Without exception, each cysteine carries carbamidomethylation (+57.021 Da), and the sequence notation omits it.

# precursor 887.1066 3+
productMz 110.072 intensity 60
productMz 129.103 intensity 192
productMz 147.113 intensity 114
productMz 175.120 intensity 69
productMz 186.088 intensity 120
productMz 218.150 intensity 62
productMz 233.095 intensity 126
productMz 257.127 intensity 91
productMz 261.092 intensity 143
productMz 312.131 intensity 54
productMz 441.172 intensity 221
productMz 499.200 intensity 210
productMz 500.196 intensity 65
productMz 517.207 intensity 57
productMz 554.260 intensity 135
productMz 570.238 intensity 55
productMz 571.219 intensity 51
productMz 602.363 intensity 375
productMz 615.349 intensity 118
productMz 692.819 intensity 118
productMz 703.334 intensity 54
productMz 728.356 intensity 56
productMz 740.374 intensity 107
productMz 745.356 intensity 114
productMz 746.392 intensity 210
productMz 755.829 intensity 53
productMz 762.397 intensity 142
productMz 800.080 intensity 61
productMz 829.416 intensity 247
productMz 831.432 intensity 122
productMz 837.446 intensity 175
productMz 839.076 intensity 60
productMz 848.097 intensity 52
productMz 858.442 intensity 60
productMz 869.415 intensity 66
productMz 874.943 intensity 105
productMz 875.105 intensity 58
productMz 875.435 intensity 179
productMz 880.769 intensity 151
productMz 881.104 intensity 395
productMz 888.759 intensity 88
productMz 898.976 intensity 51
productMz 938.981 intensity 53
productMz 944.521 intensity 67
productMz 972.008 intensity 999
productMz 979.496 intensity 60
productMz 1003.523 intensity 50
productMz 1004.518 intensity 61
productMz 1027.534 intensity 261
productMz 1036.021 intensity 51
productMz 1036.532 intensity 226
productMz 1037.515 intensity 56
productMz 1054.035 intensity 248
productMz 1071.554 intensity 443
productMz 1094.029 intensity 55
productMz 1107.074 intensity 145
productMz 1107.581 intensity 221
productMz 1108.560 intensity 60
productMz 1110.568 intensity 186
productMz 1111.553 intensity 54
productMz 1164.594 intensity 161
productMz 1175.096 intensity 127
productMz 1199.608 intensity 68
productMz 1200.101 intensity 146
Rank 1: EMANAAQPEESTKKEGVKDTPQAAK selected as M+1
Confidence: 85%
Mods: none
Calculated monoisotopic mass: 2657.2967 Da
Matched intensity: 47%
Protein's organism: Homo sapiens
Neutral mass: 2658.298 Da (M+1 peak)
Fragment ions:
972.008,y18(2+)
1071.554,y20(2+)
881.104,prec-NH3(3+)
1027.534,y19-NH3(2+)
1107.581,y21(2+) M+1
499.200,b5-H2O
129.103,y1-H2O
880.769,prec-H2O(3+)
1200.101,y23(2+) M+1
1107.074,y21(2+)
261.092,b2
233.095,a2
615.349,y6
147.113,y1
257.127,int(ANA)
1199.608,y23(2+)
218.150,y2
800.080,y23(3+)
517.207,b5
570.238,b6-H2O
1036.021,y19(2+)
571.219,b6-NH3

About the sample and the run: The sample derives from Homo sapiens. Recorded for this sample: strain: HCC1937; material: cells; extract: HLA class I bound peptides (immunoprecipitation); method: Q Exactive. Fragmentation was done with HCD.